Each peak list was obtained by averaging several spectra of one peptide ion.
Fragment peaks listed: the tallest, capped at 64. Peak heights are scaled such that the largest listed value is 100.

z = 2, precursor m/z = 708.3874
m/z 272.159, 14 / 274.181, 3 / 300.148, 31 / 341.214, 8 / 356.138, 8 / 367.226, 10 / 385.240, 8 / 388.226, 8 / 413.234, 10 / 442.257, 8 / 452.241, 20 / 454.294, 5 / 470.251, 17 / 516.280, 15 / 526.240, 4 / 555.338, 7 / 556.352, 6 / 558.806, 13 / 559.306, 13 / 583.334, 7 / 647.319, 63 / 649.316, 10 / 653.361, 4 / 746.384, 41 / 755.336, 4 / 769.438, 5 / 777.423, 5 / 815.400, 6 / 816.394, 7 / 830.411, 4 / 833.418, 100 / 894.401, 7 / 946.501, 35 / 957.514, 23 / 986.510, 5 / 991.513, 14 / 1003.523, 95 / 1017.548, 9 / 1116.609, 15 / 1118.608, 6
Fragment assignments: a(3) = 272.16, y(2) = 274.18, b(3) = 300.15, int. GLLG = 341.21, a(4) = 385.24, y(3) = 388.23, b(4) = 413.23, a(5) = 442.26, b(5)-H2O = 452.24, b(5) = 470.25, y(4) = 516.28, a(6) = 555.34, y(10)^2 = 558.81, y(10)^2 M+1 = 559.31, b(6) = 583.33, y(5) = 647.32, y(6) = 746.38, b(8) = 769.44, y(7)-H2O = 815.40, y(7)-NH3 = 816.39, y(7) = 833.42, y(8) = 946.50, y(9)-NH3 = 986.51, y(9) = 1003.52, y(10) = 1116.61
Leading candidate: EGLLGLSVMQNVR
Estimated confidence: very high, 99%
PTMs: none | Explained intensity: 82% | Bonds covered: 9 of 12 | Order not fixed by the main ion series: E1-L3, V12-R13

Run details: Material from Zea mays was analysed. The technique used to fragment the peptides was CID.